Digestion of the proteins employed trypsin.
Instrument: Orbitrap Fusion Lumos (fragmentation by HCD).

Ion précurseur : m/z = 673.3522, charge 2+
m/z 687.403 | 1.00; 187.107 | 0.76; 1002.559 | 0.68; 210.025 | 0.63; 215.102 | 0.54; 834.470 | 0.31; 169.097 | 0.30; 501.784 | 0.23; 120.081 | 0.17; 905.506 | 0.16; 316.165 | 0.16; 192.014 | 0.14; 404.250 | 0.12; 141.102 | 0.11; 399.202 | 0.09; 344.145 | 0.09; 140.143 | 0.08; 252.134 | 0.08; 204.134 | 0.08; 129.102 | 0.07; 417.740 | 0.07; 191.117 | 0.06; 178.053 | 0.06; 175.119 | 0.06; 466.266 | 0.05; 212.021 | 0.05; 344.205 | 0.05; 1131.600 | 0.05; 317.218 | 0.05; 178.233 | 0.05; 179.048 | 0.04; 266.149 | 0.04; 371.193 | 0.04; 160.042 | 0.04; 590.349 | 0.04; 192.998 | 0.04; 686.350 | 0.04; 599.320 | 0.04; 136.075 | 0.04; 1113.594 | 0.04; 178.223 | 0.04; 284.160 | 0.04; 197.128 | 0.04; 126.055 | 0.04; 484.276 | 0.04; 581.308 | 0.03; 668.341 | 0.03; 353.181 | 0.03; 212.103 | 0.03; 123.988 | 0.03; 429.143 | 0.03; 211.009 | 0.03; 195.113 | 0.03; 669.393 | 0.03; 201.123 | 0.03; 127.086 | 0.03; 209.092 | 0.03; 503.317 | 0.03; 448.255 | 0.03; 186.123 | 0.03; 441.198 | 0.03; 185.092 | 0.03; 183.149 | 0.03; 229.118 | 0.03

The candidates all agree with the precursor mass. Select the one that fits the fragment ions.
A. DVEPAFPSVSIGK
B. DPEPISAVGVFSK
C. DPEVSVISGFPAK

Answer: A (DVEPAFPSVSIGK).

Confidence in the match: near certain, 99%
Matched peaks: 204.13 y2 +GK, 317.22 y3 +I, 404.25 y4 +S, 503.32 y5 +V, 590.35 y6 +S, 687.40 y7 +P, 344.21 y7++, 834.47 y8 +F, 417.74 y8++, 905.51 y9 +A, 1002.56 y10 +P, 501.78 y10++, 1131.60 y11 +E, 215.10 b2 +DV, 344.15 b3 +E, 441.20 b4 +P, 129.10 y1-H2O, 186.12 y2-H2O, 669.39 y7-H2O, 1113.59 y11-H2O, 187.11 a2, 141.10 int. PA-CO, 169.10 int. PA, 185.09 int. PS, 201.12 int. SI, 229.12 int. VE, 266.15 int. PSV-H2O, 284.16 int. PSV, 316.17 int. PAF, 371.19 int. PSVS, 484.28 int. PSVSI, 599.32 int. PAFPSV, 120.08 immonium F